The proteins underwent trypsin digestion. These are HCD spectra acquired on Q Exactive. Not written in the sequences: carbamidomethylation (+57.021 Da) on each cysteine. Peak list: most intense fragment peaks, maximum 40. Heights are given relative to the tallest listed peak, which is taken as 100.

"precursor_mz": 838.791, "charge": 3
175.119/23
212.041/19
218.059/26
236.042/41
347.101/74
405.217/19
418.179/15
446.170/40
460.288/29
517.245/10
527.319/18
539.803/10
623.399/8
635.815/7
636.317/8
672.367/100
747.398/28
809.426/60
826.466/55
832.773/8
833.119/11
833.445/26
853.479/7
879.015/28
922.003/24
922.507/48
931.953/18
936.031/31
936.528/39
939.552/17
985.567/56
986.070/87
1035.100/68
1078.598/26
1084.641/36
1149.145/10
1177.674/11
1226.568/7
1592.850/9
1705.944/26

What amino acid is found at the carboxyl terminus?
Residue: arginine (R).

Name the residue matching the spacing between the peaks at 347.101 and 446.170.
That is a gap of 99.069, so it matches valine (V) (residue mass 99.068).

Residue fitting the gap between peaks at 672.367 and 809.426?
For a gap of 137.059, the match is histidine (H), with residue mass 137.059.

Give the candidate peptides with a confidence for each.
CGEVVVNGRPVGIVGVLHPDVVSR
Confidence: near certain, 99%
Other contenders: -

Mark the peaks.
672.367 y6 | 986.070 y19 2+ isotope | 347.101 b3 | 1035.100 y20 2+ | 809.426 y7 | 985.567 y19 2+ | 922.507 y8 | 446.170 b4 | 936.528 y18 2+ isotope | 1084.641 y21 2+ | 936.031 y18 2+ | 460.288 y4 | 879.015 y17 2+ | 747.398 b15 2+ | 218.059 b2 | 1705.944 b17 | 1078.598 y10 | 922.003 b18 2+ | 175.119 y1 | 405.217 y7 2+ | 418.179 a4 | 833.119 parent-NH3 3+ | 1177.674 y11 | 539.803 y10 2+ | 1592.850 b16 | 853.479 b17 2+